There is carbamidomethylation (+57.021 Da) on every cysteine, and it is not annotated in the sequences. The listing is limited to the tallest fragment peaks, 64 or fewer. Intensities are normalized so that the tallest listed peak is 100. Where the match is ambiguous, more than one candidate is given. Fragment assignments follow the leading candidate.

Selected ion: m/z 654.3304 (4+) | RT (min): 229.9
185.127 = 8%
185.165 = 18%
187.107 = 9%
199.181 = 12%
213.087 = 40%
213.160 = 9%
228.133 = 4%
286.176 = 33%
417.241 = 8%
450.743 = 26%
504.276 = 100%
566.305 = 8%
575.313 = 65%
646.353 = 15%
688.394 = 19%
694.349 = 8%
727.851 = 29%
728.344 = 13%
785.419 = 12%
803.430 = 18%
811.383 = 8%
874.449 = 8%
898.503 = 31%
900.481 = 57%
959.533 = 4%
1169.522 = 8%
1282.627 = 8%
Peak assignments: 185.127: internal AI; 213.087: internal PD; 228.133: internal LN; 286.176: b3; 417.241: y3; 450.743: y8^2+; 504.276: y4; 575.313: y5; 688.394: y6; 727.851: b13^2+; 785.419: y7-H2O; 803.430: y7; 900.481: y8
Interpretation: TAILNNLEFDHADIFPDLASIER
Certainty: 0.90
PTMs: none
Calculated mass: 2613.3075 Da
Error: -5.7 ppm
Share of listed intensity explained: 73%
Cleavages seen: 8 of 22
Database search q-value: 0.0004
From protein: UDP-N-acetylmuramate--L-alanyl-gamma-D-glutamyl-meso-2,6-diaminoheptandioate ligase (mpl, Q88QE7)
Organism: Pseudomonas putida
Residues the ladder does not order: T1-I3, L4-D13, I14-F15, I21-R23

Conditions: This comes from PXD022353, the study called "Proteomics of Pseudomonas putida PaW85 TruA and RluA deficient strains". Biological source: Pseudomonas putida KT2440. The sample: strain: PaW85 (KT2440 isogenic); material: whole cells; genotype: wild type; medium: M9 glucose + casamino acids; time: mid-log phase. The peptides result from digestion with trypsin. Instrument of acquisition: LTQ Orbitrap XL.